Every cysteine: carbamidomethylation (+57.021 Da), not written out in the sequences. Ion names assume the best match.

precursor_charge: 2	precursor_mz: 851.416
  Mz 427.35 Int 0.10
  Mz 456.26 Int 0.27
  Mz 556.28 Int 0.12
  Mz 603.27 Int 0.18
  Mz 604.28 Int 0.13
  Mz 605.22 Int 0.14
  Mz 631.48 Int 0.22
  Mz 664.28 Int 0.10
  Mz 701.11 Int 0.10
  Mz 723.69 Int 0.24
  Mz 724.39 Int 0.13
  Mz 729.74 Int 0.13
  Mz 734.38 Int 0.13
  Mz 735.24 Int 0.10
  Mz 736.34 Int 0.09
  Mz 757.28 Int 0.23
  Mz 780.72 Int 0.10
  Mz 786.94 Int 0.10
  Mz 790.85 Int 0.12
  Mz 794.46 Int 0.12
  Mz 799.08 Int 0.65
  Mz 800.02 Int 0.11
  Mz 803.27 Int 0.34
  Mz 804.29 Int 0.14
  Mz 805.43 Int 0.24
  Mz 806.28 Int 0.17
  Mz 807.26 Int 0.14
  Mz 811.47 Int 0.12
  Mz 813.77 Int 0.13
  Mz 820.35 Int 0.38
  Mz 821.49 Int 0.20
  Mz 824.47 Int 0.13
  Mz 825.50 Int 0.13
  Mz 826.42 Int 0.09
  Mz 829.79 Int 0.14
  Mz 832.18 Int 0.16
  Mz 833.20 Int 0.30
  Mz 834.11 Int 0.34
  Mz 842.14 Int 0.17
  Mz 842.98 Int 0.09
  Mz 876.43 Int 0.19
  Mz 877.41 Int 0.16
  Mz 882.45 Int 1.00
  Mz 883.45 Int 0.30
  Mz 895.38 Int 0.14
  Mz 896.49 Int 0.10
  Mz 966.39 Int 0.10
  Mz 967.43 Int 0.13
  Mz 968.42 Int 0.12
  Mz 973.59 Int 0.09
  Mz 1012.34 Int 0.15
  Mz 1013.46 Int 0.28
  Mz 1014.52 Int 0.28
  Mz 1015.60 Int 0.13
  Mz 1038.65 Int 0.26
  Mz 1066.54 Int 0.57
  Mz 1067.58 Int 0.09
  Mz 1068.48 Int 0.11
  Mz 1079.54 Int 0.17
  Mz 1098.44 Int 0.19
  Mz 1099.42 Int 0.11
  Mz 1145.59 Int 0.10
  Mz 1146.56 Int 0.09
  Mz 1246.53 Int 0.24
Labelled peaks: 456.26 = y4, 882.45 = y8, 1038.65 = y10 +GV, 664.28 = b5, 820.35 = b7 +GV, 1246.53 = b11, 1013.46 = b9-NH3, 821.49 = b7 M+1, 883.45 = y8 M+1
Best match: AWENYGVPLSEPPSR [0.60]
Precursor neutral mass: 1700.817 Da

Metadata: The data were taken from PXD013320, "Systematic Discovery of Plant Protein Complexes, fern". The sample was prepared from Ceratopteris richardii. Sample conditions: run type: fraction series; material: frond extract; extract: native extract, size exclusion chromatography. Digested with trypsin. These spectra were measured on Orbitrap Fusion. Fragments were measured at unit resolution, so match them within 0.5 m/z.